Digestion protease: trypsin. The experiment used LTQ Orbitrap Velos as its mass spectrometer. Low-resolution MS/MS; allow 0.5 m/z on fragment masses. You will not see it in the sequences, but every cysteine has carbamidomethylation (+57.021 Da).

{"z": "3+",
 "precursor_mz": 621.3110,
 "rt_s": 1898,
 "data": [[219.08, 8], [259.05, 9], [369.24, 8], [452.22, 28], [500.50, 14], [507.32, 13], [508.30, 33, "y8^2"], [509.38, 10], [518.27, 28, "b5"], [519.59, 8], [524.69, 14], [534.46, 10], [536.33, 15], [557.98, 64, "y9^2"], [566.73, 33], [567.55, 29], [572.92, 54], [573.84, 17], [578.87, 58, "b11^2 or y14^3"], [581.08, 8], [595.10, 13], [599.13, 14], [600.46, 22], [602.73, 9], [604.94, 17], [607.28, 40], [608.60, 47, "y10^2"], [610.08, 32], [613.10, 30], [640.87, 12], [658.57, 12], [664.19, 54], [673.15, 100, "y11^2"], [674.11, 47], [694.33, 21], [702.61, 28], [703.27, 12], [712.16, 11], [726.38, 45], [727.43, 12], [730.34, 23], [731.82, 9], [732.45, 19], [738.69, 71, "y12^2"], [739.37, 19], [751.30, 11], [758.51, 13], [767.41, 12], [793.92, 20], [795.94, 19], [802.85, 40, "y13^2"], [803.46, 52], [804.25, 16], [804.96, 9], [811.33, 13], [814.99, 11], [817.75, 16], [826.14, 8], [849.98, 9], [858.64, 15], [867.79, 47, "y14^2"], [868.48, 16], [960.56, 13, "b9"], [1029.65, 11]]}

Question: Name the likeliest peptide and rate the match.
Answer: GAEEMETVIPVDIM[+15.9949]RR - 99%